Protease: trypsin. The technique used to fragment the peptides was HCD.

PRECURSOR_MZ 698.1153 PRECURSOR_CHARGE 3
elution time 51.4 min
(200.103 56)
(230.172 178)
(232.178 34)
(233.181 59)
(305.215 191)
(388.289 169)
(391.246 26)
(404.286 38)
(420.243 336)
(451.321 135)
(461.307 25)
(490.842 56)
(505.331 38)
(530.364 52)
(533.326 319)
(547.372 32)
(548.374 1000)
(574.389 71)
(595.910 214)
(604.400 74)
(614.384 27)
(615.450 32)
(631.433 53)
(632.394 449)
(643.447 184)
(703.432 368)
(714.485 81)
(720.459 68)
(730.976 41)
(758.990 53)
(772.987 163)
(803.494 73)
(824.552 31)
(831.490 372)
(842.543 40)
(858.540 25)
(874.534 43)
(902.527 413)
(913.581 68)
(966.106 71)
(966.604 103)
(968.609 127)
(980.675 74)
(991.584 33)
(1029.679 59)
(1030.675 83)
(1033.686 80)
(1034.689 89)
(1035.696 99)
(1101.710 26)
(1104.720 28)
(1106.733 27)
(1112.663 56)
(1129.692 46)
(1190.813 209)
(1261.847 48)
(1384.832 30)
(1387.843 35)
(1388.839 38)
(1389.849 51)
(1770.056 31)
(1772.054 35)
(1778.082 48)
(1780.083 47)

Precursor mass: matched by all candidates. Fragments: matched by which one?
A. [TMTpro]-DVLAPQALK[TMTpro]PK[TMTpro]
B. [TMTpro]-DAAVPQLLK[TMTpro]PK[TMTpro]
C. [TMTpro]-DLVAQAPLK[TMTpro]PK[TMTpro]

Answer: C, [TMTpro]-DLVAQAPLK[TMTpro]PK[TMTpro]. Count the b and y ions that match: 10 for A, 7 for B and 17 for C.

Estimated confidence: 99%
Labelled peaks: 200.10 (AQ internal), 305.22 (whole tag), 420.24 (b1), 451.32 (y1), 490.84 (y3 2+), 505.33 (a2), 530.36 (y2-H2O), 533.33 (b2), 548.37 (y2), 595.91 (y5 2+), 604.40 (a3), 614.38 (b3-H2O), 631.43 (y6 2+), 632.39 (b3), 643.45 (PLK[TMTpro] internal), 703.43 (b4), 714.49 (APLK[TMTpro] internal), 730.98 (y8 2+), 772.99 (b9 2+), 803.49 (a5), 831.49 (b5), 874.53 (a6), 902.53 (b6), 980.68 (y3), 1112.66 (b8), 1190.81 (y5), 1261.85 (y6)